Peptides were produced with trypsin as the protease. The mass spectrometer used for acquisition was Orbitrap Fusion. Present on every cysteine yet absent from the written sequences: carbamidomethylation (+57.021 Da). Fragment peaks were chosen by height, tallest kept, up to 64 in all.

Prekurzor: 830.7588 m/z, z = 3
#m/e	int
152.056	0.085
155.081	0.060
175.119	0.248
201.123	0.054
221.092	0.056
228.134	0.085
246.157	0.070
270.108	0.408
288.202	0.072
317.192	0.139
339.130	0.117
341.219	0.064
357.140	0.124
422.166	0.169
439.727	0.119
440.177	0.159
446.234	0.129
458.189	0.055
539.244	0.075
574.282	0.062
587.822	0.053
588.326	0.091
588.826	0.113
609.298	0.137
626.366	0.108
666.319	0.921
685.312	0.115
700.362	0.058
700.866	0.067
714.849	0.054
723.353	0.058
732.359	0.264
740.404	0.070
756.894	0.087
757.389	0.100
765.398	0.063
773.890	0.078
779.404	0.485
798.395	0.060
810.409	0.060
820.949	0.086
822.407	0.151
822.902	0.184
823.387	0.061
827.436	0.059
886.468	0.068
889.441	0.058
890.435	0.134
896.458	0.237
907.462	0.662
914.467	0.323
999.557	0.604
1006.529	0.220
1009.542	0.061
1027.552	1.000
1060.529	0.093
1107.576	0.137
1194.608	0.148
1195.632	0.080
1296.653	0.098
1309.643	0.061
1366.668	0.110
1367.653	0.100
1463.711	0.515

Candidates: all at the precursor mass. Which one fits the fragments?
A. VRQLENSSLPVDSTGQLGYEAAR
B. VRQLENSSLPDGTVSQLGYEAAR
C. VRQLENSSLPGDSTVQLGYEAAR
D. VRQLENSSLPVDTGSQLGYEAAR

Option C.

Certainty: 99%
Marked peaks: 155.081 int. PG, 175.119 y1, 201.123 int. SL, 221.092 int. GY, 228.134 int. VQ, 246.157 y2, 270.108 int. PGD, 317.192 y3, 341.219 int. VQL, 357.140 int. PGDS, 446.234 y4, 458.189 int. PGDST, 609.298 y5, 626.366 b5, 666.319 y6, 723.353 y14-H2O²⁺, 732.359 y14²⁺, 740.404 b6, 779.404 y7, 810.409 b7-NH3, 827.436 b7, 886.468 a8, 890.435 y8-NH3, 896.458 b8-H2O, 907.462 y8, 914.467 b8, 999.557 a9, 1006.529 y9, 1009.542 b9-H2O, 1027.552 b9, 1107.576 y10, 1194.608 y11, 1296.653 b12, 1309.643 y12, 1366.668 y13, 1463.711 y14